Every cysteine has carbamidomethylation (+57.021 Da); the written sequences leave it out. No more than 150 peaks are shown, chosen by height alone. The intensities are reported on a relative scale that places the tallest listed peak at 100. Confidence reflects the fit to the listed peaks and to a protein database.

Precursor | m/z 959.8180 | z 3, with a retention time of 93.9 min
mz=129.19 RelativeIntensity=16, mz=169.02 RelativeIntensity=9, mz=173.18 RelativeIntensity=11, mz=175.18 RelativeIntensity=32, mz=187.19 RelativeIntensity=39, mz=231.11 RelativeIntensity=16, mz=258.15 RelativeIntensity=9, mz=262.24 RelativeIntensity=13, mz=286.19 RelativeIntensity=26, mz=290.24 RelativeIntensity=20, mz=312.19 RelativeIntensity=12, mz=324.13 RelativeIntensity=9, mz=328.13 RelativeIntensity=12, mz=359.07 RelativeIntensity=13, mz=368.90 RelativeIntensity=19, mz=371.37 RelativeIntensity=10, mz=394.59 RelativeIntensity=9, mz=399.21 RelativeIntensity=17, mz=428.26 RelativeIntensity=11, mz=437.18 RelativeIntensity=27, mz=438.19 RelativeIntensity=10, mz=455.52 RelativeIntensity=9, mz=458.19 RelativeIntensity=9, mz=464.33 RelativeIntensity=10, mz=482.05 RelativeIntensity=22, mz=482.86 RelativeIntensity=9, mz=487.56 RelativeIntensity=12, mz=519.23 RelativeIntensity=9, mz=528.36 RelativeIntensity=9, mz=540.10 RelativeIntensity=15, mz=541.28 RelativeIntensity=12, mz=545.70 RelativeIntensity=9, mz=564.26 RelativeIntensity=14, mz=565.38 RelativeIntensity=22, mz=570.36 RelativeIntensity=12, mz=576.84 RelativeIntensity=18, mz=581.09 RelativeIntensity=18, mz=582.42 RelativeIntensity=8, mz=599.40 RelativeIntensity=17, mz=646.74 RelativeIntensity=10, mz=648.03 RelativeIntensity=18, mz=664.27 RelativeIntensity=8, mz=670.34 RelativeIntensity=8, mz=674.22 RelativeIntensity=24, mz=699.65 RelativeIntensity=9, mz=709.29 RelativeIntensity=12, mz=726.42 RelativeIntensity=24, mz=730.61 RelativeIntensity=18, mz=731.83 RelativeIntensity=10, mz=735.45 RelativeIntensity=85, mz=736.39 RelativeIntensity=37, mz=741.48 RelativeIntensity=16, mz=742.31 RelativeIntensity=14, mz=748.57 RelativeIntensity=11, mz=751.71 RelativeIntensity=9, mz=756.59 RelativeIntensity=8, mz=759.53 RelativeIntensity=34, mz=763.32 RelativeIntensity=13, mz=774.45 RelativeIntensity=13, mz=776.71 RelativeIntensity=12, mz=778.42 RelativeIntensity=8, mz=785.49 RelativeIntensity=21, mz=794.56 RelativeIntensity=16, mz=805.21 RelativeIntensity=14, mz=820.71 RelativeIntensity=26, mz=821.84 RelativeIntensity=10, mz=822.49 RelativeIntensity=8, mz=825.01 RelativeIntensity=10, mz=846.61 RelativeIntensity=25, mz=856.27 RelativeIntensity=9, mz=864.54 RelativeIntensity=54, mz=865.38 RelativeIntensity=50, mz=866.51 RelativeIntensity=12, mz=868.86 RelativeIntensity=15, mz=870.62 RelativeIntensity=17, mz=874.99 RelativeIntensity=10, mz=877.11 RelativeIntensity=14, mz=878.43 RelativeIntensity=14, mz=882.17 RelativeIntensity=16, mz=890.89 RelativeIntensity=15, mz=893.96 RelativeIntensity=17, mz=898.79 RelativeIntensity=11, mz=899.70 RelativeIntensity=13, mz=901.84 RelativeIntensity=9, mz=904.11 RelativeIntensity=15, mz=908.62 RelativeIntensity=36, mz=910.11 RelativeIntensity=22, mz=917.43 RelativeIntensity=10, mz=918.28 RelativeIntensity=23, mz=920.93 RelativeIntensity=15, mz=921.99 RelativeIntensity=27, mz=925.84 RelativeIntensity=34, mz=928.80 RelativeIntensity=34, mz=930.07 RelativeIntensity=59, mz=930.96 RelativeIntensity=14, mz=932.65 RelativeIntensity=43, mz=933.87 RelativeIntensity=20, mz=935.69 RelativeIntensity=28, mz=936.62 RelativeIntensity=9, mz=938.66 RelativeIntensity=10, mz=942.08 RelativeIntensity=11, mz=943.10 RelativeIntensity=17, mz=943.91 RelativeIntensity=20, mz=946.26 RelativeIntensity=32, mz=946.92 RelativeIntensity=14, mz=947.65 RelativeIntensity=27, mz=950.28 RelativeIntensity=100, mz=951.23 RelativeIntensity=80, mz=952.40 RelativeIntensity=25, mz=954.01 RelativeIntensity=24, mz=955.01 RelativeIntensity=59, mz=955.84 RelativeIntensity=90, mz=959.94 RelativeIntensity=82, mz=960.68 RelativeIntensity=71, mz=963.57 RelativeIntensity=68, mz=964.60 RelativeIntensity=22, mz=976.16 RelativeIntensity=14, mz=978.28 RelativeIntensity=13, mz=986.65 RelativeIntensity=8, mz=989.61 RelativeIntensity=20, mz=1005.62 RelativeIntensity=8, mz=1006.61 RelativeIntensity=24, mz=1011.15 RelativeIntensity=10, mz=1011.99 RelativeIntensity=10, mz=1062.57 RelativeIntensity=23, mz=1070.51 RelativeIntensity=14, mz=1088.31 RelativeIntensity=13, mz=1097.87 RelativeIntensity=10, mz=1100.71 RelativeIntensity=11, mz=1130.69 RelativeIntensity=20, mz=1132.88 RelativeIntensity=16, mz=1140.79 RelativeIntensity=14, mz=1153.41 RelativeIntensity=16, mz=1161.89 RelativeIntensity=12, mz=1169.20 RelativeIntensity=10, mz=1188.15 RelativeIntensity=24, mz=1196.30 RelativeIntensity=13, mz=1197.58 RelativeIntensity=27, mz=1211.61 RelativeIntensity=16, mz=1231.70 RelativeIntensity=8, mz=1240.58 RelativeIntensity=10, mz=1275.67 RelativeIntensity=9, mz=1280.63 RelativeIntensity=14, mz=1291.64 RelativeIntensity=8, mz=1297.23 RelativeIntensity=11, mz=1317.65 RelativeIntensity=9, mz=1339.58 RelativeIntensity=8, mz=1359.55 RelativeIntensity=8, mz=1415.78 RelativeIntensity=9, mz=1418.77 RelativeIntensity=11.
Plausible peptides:
1) EGVITVEEAKTAETELDVVEGLQFDR: 0.99
Molecular formula: C124H201N31O47
Mass error: +1.1 ppm
Share of listed intensity explained: 20%
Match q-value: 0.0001
Protein: Chaperonin GroEL (groL, A0AAX3WAC8)
Order taken from the database: E1-G2, T5-V6, A9-E15, L16-D17
Peak assignments: y1 175.18 | y2 290.24 | y3 437.18 | y4 565.38 | y6 735.45 | y7 864.54 | y8 963.57 | y9 1062.57 | y18++ 1011.15 | b2 187.19 | b3 286.19 | b4 399.21 | b6 599.40 | b15++ 794.56 | b17++ 908.62 | b21++ 1100.71 | b6-NH3 582.42 | b13-H2O++ 670.34 | y3 M+1 438.19 | y6 M+1 736.39 | y8 M+1 964.60

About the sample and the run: The sample analysed here came from Methylorubrum extorquens PA1. Sample conditions: strain: PA1; material: bacterial cells; setting: in planta (Arabidopsis thaliana phyllosphere). Proteolysis: trypsin. Measured on Orbitrap Fusion (HCD). Fragment m/z values are accurate only to about 0.5.